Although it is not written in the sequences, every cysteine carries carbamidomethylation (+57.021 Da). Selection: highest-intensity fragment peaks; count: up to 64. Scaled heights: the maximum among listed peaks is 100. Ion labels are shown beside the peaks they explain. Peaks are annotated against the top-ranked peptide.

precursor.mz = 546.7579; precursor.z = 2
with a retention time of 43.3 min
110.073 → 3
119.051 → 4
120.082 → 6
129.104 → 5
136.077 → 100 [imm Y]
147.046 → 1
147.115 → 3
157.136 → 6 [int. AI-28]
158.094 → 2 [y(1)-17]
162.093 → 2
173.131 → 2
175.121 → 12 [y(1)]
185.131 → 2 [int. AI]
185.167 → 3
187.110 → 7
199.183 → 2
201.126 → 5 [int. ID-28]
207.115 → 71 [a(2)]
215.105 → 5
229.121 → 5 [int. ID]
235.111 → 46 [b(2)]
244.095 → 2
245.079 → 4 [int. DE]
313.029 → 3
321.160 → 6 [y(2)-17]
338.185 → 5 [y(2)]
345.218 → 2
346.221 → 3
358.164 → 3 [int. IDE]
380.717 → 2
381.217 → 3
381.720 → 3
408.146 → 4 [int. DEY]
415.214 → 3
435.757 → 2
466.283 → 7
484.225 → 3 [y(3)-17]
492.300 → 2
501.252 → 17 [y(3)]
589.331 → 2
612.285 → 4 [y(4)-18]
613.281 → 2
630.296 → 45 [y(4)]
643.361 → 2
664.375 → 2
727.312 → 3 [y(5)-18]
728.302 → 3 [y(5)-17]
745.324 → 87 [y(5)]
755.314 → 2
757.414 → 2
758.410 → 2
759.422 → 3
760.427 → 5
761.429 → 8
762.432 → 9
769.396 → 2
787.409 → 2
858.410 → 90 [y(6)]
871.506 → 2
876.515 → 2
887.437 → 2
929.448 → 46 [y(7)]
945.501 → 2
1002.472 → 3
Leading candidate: YAIDEYYR
Reliability: confident
Chemical formula: C51H69N11O16; Calculated monoisotopic mass: 1091.4924 Da; Source protein: Protein FAM177A1 (FAM177A1, Q8N128); Residues: 134-141; Neutral mass: 1091.501 Da; Residues whose order the peaks leave open: none

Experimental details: The analysed material came from Homo sapiens. Note that fragmentation was by HCD.